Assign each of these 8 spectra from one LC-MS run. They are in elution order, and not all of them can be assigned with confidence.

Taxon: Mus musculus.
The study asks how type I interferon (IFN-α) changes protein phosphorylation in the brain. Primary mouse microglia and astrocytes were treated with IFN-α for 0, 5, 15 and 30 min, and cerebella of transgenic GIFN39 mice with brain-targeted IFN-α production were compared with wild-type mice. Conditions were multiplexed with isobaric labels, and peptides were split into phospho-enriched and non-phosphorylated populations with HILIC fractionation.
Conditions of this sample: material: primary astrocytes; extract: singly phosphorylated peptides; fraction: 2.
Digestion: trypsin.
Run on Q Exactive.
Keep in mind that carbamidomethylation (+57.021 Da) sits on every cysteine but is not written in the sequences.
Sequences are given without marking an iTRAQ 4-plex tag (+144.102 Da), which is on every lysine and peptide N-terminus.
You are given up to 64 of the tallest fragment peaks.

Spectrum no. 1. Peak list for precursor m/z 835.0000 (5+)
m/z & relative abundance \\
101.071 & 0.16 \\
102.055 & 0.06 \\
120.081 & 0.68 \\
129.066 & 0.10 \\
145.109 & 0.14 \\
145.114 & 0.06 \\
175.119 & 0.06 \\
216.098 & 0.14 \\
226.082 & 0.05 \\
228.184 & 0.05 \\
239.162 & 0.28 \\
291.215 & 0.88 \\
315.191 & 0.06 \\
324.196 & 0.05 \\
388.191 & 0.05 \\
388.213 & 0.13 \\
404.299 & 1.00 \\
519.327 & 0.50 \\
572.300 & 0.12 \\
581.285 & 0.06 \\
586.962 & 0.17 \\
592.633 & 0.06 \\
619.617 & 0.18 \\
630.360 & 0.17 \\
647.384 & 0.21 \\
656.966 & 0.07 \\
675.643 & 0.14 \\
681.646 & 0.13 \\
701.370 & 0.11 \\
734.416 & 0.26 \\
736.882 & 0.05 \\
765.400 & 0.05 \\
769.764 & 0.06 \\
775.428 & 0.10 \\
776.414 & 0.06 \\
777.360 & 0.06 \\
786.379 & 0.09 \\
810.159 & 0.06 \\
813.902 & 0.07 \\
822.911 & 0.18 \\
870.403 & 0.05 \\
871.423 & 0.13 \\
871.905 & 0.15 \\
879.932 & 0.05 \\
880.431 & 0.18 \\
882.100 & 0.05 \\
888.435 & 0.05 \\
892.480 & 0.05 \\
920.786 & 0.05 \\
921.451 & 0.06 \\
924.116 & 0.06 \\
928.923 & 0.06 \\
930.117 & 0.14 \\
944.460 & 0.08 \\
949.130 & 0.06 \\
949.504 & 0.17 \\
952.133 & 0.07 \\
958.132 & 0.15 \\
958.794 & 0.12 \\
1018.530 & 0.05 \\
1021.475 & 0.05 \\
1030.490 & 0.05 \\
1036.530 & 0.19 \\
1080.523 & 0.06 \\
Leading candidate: S(+79.97)SSKDSRPSQAAGDNQGDEAKEQTFSGGTSQDIK with an M+1 precursor (25%) / SS(+79.97)SKDSRPSQAAGDNQGDEAKEQTFSGGTSQDIK with an M+1 precursor (25%) / SSS(+79.97)KDSRPSQAAGDNQGDEAKEQTFSGGTSQDIK with an M+1 precursor (25%) / S(+79.97)SSKDSRPSQAAGDNQ(+0.98)GDEAKEQTFSGGTSQDIK (5%) / none of these (20%)
Annotated peaks, assuming the first: 101.07: Q immonium, 102.06: E immonium, 120.08: F immonium, 129.07: internal-AG, 145.11: whole tag, 216.10: internal-SQ, 291.22: y1, 315.19: y4-H2O++, 324.20: y4++, 388.19: b3-H3PO4, 388.21: b5-H3PO4++, 404.30: y2, 519.33: y3, 619.62: b15+++, 630.36: y4-NH3, 647.38: y4, 701.37: b11-H3PO4++, 734.42: y5, 736.88: b12-H3PO4++, 765.40: b13-H3PO4++, 777.36: b12-NH3++, 822.91: b14-H3PO4++, 871.91: b14++, 879.93: b15-H3PO4++, 880.43: b15-H3PO4++ 13C, 892.48: y7, 928.92: b15++, 949.50: y8, 1018.53: y9-H2O, 1036.53: y9

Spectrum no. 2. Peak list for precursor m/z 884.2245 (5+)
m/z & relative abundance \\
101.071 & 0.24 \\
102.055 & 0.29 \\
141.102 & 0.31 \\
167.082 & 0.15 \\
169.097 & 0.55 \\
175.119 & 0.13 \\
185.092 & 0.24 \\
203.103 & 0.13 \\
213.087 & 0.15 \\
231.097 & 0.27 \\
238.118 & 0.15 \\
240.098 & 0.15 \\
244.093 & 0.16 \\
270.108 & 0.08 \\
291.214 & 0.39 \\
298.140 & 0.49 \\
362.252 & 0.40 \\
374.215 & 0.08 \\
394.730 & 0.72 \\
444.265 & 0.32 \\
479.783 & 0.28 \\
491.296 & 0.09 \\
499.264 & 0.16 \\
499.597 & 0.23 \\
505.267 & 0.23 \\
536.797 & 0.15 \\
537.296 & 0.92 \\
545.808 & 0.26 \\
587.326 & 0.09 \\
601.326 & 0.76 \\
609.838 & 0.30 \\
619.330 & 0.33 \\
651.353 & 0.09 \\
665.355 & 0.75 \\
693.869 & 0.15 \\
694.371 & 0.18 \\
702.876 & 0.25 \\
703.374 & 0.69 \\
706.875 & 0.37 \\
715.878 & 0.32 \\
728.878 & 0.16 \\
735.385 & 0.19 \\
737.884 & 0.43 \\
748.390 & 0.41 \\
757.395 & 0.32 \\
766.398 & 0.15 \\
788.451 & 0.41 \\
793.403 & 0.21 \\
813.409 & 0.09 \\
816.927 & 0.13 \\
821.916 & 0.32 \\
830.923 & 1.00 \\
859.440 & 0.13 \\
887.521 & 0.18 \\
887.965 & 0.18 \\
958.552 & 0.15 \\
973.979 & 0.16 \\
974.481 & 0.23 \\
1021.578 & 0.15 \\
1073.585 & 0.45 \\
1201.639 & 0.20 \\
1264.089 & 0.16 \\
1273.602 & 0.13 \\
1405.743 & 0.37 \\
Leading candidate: GKQADVADQQTTELPAENGETENQS(+79.97)PASEEEKEAK with an M+2 precursor (90%)
Intensity explained: 76% | Stretches of unproven order: G1-D5, L14-S25, P26-A27, S28-E29, E30-K32
Annotated peaks: 101.07: Q immonium, 102.06: E immonium, 141.10: internal-PA-CO, 169.10: internal-PA, 185.09: internal-TT-H2O, 203.10: internal-TT, 213.09: internal-TE-H2O, 231.10: internal-TE, 244.09: internal-DQ, 291.21: y1, 298.14: internal-PAE, 362.25: y2, 394.73: b5++, 444.27: b6++, 479.78: b7++, 491.30: y3, 537.30: b8++, 587.33: internal-KQAD, 601.33: b9++, 619.33: y8++, 665.36: b10++, 694.37: y10-H2O++, 703.37: y10++, 706.88: b11-H2O++, 715.88: b11++, 737.88: y11-H3PO4++, 757.40: b12-H2O++, 766.40: b12++, 788.45: b5, 821.92: b13-H2O++, 830.92: b13++, 887.52: b6, 958.55: b7, 973.98: y15-H3PO4++, 974.48: y15-H3PO4++ 13C, 1021.58: y6, 1073.59: b8, 1201.64: b9, 1405.74: y10

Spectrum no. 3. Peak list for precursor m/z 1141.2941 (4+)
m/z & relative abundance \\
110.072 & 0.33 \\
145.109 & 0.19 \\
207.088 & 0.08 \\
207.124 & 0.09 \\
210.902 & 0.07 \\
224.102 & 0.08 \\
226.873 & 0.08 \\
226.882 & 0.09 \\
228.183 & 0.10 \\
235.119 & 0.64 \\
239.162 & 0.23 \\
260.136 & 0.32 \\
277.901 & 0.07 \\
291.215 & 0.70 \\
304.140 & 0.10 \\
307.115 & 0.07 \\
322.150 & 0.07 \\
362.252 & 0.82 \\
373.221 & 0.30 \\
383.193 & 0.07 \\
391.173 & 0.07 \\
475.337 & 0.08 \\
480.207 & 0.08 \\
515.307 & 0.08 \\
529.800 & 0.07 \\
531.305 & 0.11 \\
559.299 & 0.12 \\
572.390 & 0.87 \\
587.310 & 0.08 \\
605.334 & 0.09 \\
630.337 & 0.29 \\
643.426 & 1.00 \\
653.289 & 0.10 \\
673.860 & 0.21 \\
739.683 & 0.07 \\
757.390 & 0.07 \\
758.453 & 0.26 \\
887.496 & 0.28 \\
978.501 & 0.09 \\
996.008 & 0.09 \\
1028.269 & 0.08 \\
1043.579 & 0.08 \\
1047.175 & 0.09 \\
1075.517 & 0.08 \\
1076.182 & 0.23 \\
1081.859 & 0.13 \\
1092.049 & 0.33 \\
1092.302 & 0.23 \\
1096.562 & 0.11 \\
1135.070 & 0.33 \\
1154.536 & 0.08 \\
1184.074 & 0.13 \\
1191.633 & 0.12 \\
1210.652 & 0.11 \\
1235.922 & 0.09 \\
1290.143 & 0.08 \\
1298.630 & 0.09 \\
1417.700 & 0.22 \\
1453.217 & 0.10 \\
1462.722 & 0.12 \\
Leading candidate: DLWASKS(+79.97)DNEETLGRPAQPPNAGESPHS(+79.97)PGVEDAPIAK with an M+2 precursor (35%) / DLWAS(+79.97)KSDNEETLGRPAQPPNAGESPHS(+79.97)PGVEDAPIAK with an M+2 precursor (30%) / DLWASKSDNEETLGRPAQPPNAGES(+79.97)PHS(+79.97)PGVEDAPIAK with an M+2 precursor (5%) / DLWASKS(+79.97)DNEETLGRPAQPPNAGES(+79.97)PHSPGVEDAPIAK with an M+2 precursor (5%) / none of these (25%)
Annotated peaks, assuming the first: 110.07: H immonium, 145.11: whole tag, 207.12: internal-PH-CO, 235.12: internal-PH, 260.14: b1, 291.22: y1, 304.14: internal-SPH-H2O, 322.15: internal-SPH, 362.25: y2, 373.22: b2, 383.19: internal-PGVE, 475.34: y3, 529.80: b7-H3PO4++, 531.31: a3, 559.30: b3, 572.39: y4, 587.31: b8-H3PO4++, 605.33: y11-H3PO4++, 630.34: b4, 643.43: y5, 673.86: y12-H3PO4++, 758.45: y6, 887.50: y7, 1043.58: y9, 1075.52: b16-H2O++, 1135.07: b18-H3PO4++, 1184.07: b18++, 1417.70: b24-H3PO4++

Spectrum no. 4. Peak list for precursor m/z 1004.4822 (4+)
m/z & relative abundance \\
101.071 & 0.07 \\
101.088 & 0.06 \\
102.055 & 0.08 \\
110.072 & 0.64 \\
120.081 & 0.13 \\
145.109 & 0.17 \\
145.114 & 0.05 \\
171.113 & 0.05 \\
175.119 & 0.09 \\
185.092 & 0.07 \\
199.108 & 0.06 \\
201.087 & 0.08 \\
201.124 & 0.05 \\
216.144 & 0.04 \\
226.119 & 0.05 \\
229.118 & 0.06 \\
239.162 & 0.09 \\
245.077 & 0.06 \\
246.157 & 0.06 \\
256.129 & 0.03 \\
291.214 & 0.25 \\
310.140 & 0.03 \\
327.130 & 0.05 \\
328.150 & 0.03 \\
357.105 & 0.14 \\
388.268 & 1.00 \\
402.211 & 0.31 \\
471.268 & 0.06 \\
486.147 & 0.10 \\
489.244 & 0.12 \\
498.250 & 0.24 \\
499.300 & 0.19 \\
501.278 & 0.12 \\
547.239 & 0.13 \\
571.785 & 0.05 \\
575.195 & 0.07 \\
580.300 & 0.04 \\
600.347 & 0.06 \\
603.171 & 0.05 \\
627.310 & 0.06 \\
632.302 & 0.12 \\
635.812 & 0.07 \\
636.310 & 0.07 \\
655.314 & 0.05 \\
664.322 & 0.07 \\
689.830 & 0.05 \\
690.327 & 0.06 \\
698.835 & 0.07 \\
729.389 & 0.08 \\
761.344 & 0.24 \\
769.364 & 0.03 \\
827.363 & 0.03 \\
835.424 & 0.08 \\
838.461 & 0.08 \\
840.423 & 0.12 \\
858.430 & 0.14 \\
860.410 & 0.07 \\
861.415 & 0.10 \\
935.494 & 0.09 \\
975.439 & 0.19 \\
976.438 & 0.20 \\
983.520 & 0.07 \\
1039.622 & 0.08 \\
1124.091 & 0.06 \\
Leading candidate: TSS(+79.97)VVEEHFQGSASPTEAATPAAGDRS(+79.97)PALEIQPK with an M+1 precursor (35%) / TS(+79.97)SVVEEHFQGSASPTEAATPAAGDRS(+79.97)PALEIQPK with an M+1 precursor (25%) / TSS(+79.97)VVEEHFQGSAS(+79.97)PTEAATPAAGDRSPALEIQPK with an M+1 precursor (5%) / TS(+79.97)SVVEEHFQGSAS(+79.97)PTEAATPAAGDRSPALEIQPK with an M+1 precursor (5%) / none of these (30%)
Annotated peaks, assuming the first: 101.07: Q immonium, 102.06: E immonium, 110.07: H immonium, 120.08: F immonium, 145.11: whole tag, 171.11: internal-PT-CO, 185.09: internal-SP, 199.11: internal-PT, 201.09: internal-EA, 201.12: internal-VE-CO, 226.12: internal-QP, 229.12: internal-VE, 246.16: b1, 256.13: internal-ASP, 291.21: y1, 310.14: internal-PTE-H2O, 328.15: internal-PTE, 388.27: y2, 402.21: b3-H3PO4, 498.25: b8-H3PO4++, 499.30: y3-NH3, 501.28: b4-H3PO4, 547.24: b8++, 571.79: b9-H3PO4++, 600.35: b5-H3PO4, 635.81: b10-H3PO4++, 636.31: b10-H3PO4++ 13C, 664.32: b11-H3PO4++, 729.39: b6-H3PO4, 827.36: b6, 838.46: y15-H3PO4++, 858.43: b7-H3PO4, 1039.62: y8

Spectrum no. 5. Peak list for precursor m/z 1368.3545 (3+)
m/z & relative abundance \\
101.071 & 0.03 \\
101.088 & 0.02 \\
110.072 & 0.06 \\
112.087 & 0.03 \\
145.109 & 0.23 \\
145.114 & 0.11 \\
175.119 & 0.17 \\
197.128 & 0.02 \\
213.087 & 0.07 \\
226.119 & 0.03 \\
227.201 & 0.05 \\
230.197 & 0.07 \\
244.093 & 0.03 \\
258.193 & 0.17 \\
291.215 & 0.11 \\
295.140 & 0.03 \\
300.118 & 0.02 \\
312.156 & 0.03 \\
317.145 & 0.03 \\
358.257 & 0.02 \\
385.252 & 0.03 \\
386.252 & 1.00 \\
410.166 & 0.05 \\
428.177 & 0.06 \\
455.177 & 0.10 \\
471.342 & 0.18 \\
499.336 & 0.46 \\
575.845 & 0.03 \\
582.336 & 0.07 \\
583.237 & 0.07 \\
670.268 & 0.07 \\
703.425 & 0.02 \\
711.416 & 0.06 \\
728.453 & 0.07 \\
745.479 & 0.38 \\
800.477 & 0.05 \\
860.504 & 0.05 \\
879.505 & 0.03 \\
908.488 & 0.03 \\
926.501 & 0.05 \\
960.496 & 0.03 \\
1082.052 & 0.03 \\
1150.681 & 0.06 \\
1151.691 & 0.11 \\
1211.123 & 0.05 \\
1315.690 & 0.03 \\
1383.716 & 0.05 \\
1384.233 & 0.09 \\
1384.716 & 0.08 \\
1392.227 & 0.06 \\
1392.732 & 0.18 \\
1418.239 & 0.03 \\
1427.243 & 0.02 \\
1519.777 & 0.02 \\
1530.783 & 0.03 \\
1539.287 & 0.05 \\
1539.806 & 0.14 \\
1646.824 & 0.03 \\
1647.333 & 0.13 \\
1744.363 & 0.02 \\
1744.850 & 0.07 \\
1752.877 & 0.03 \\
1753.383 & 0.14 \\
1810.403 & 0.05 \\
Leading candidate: IQIPDSQPQSPGPLGS(+79.97)LSGVGSSGGLSN(+0.98)RNEDNALKR with an M+1 precursor (45%) / IQIPDSQPQSPGPLGS(+79.97)LSGVGSSGGLSNRN(+0.98)EDNALKR with an M+1 precursor (40%) / none of these (15%)
Annotated peaks, assuming the first: 101.07: Q immonium, 112.09: R-NH3 immonium, 145.11: whole tag, 175.12: y1, 213.09: internal-PD, 226.12: internal-QP, 230.20: a1, 244.09: internal-NE, 258.19: b1, 300.12: internal-PDS, 358.26: a2, 386.25: b2, 428.18: internal-PDSQ, 471.34: a3, 499.34: b3, 711.42: b5, 728.45: y5-NH3, 745.48: y5, 860.50: y6, 908.49: b7-H2O, 926.50: b7, 960.50: y17++, 1082.05: y20++, 1383.72: y27-H3PO4++, 1392.73: b12, 1427.24: y28-H3PO4++, 1539.81: y30-H3PO4++, 1647.33: y32-H3PO4++, 1744.85: y33-H2O++, 1753.38: y34-H3PO4++

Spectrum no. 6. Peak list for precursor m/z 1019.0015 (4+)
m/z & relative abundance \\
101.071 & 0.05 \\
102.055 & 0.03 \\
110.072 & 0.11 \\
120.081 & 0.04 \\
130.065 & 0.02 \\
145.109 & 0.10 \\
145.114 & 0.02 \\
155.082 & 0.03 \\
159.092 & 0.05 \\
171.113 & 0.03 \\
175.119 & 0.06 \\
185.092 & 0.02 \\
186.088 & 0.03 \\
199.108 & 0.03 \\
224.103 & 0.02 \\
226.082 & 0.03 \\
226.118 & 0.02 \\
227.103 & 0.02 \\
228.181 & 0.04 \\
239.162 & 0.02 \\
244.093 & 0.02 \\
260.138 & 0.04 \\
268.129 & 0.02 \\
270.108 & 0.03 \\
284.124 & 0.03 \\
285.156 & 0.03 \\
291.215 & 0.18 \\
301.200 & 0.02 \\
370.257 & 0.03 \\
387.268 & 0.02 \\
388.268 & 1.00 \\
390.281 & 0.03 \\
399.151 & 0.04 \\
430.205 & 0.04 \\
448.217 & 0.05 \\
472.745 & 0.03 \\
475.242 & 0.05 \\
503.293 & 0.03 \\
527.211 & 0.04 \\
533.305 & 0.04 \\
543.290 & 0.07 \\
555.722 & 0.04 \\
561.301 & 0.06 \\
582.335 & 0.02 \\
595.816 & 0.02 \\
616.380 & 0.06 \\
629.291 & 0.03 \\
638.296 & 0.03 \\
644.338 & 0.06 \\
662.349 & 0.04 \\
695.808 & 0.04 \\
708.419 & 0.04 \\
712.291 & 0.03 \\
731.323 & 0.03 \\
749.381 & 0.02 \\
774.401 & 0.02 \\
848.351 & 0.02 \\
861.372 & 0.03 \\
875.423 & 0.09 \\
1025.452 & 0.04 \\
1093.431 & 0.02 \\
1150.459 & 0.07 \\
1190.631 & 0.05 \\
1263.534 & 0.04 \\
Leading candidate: DTSLTSGS(+79.97)PTSDLGQTWNNSKLPGEDQNGLVDPK with an M+2 precursor (50%) / DTSLTSGS(+79.97)PTSDLGQTWNNSKLPGEDQN(+0.98)GLVDPK with an M+1 precursor (20%) / DTSLTSGS(+79.97)PTSDLGQTWNN(+0.98)SKLPGEDQNGLVDPK with an M+1 precursor (5%) / none of these (25%)
Annotated peaks, assuming the first: 101.07: Q immonium, 102.06: E immonium, 145.11: whole tag, 155.08: internal-PG, 159.09: W immonium, 171.11: internal-LG, 186.09: internal-GQ, 199.11: internal-PT, 244.09: internal-DQ, 260.14: b1, 284.12: internal-PGE, 285.16: internal-NGL, 291.22: y1, 370.26: y2-H2O, 388.27: y2, 399.15: internal-PGED, 430.21: b3-H2O, 448.22: b3, 503.29: y3, 527.21: internal-PGEDQ, 533.31: a4, 543.29: b4-H2O, 561.30: b4, 644.34: b5-H2O, 662.35: b5, 749.38: b6, 875.42: b8-H3PO4

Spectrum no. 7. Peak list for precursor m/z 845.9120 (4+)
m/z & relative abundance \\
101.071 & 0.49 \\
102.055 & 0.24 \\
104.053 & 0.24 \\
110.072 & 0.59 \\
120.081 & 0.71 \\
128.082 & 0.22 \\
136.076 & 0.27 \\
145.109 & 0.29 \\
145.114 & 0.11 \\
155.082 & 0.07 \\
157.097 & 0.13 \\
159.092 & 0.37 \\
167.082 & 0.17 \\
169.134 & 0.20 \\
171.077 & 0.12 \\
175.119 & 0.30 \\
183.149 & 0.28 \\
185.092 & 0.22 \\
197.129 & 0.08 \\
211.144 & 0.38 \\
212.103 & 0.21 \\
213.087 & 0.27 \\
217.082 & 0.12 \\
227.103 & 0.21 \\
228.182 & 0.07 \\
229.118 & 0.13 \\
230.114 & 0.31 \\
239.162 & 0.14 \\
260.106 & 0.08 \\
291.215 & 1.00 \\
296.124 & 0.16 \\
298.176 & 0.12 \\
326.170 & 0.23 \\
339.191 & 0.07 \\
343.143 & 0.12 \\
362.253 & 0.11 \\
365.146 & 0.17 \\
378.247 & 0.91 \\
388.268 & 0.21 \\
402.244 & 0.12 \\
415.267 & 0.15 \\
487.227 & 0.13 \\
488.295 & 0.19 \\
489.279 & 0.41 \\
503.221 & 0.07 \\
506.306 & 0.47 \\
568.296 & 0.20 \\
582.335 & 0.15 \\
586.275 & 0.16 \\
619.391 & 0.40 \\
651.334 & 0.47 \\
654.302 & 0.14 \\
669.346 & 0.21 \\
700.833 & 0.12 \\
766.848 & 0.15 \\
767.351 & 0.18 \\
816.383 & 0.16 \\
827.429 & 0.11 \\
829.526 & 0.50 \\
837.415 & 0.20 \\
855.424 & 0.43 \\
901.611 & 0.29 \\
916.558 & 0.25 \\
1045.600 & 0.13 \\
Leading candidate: GHTQTWPDTSS(+79.97)PEVMQTQVESPLLQSK with an M+1 precursor (55%) / GHTQTWPDTS(+79.97)SPEVMQTQVESPLLQSK with an M+1 precursor (15%) / GHTQTWPDT(+79.97)SSPEVMQTQVESPLLQSK with an M+1 precursor (10%) / none of these (20%)
Annotated peaks, assuming the first: 101.07: Q immonium, 102.06: E immonium, 104.05: M immonium, 110.07: H immonium, 145.11: whole tag, 157.10: internal-SP-CO, 159.09: W immonium, 167.08: internal-SP-H2O, 183.15: internal-PL-CO, 185.09: internal-SP, 211.14: internal-PL, 212.10: internal-TQ-H2O, 213.09: internal-PD, 217.08: internal-DT, 227.10: internal-PE, 229.12: internal-EV, 230.11: internal-TQ, 260.11: internal-MQ, 291.22: y1, 298.18: internal-SPL, 326.17: b5-H2O++, 339.19: b2, 378.25: y2, 415.27: y6++, 488.30: y3-H2O, 489.28: y3-NH3, 506.31: y3, 568.30: b4, 619.39: y4, 651.33: b5-H2O, 669.35: b5, 827.43: a6, 829.53: y6, 837.42: b6-H2O, 855.42: b6, 916.56: y7, 1045.60: y8

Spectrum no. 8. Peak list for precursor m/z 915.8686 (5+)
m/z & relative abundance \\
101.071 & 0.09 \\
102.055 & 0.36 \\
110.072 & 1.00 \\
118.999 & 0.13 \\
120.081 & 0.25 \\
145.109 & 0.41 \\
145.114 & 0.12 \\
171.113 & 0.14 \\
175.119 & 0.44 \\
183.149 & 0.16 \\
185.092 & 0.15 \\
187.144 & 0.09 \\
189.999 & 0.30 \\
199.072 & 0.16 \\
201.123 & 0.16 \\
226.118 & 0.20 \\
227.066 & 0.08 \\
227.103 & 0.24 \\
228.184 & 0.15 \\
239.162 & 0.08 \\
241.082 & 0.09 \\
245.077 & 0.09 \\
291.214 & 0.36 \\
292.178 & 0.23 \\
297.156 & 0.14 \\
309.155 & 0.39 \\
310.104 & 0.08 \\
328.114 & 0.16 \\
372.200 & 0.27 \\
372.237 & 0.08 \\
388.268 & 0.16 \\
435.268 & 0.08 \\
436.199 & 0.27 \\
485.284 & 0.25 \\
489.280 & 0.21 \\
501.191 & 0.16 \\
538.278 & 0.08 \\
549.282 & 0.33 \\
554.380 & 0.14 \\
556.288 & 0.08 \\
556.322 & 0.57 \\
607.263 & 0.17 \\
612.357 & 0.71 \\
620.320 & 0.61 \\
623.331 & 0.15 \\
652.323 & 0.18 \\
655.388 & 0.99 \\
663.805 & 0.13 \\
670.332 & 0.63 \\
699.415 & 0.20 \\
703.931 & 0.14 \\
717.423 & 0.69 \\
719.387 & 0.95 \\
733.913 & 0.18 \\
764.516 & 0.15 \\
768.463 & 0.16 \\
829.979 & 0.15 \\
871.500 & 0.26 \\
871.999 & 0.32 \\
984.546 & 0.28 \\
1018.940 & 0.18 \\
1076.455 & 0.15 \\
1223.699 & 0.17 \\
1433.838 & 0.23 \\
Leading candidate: FYTNPIAKPIPQT(+79.97)PESVGNKNNSSSNVEDTIVALNM(+15.99)R with an M+1 precursor (60%) / FYTNPIAKPIPQT(+79.97)PESVGN(+0.98)KNNSSSNVEDTIVALNM(+15.99)R (5%) / FYTNPIAKPIPQT(+79.97)PESVGNKNN(+0.98)SSSNVEDTIVALNM(+15.99)R (5%) / none of these (30%)
Annotated peaks, assuming the first: 101.07: Q immonium, 102.06: E immonium, 120.08: F immonium, 145.11: whole tag, 175.12: y1, 292.18: b1, 372.20: y3-CH4SO, 436.20: y3, 485.28: y4-CH4SO, 538.28: b3-H2O, 549.28: y4, 554.38: internal-PIAK, 556.29: b3, 556.32: y5-CH4SO, 612.36: b8++, 620.32: y5, 652.32: b4-H2O, 655.39: y6-CH4SO, 670.33: b4, 717.42: b10++, 719.39: y6, 764.52: internal-PIAKPI, 829.98: b12++, 871.50: b13-H3PO4++, 872.00: b13-H3PO4++ 13C, 984.55: b15-H3PO4++, 1223.70: b8, 1433.84: b10